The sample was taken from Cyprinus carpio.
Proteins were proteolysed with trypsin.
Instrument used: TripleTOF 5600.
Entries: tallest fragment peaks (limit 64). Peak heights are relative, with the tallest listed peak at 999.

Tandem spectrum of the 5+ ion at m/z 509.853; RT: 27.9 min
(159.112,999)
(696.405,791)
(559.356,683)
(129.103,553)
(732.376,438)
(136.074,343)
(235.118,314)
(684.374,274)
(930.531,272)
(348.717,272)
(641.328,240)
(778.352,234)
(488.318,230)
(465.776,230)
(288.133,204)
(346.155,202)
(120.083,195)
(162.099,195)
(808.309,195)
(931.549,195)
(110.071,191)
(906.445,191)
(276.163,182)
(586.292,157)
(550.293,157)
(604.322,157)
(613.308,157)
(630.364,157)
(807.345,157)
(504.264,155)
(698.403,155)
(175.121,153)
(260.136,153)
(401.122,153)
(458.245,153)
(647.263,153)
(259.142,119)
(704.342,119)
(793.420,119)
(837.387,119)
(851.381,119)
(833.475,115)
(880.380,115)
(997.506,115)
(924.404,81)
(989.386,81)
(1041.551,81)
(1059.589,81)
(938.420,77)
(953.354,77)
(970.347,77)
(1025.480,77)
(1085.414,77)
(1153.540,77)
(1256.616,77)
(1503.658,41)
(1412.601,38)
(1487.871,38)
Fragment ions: 110.071: immonium H; 136.074: immonium Y; 159.112: a2; 175.121: y1; 235.118: internal-PH; 259.142: y2-NH3; 276.163: y2; 348.717: y6^2+; 465.776: y8^2+; 488.318: y4; 559.356: y5; 696.405: y6; 833.475: y7; 851.381: b7; 930.531: y8; 1041.551: y9-H2O; 1059.589: y9
Leading candidate: SVEEYKDC[+57.0215]YLAKEPHHAVITR
Match confidence: 90%
Formula: C112H173N31O35S | Monoisotopic mass: 2544.2431 Da | Intensity explained: 45% | Cleavages seen: 9 of 20 | Observed mass: 2544.229 Da | Stretches of unproven order: S1-D7, C8-K12, V18-I19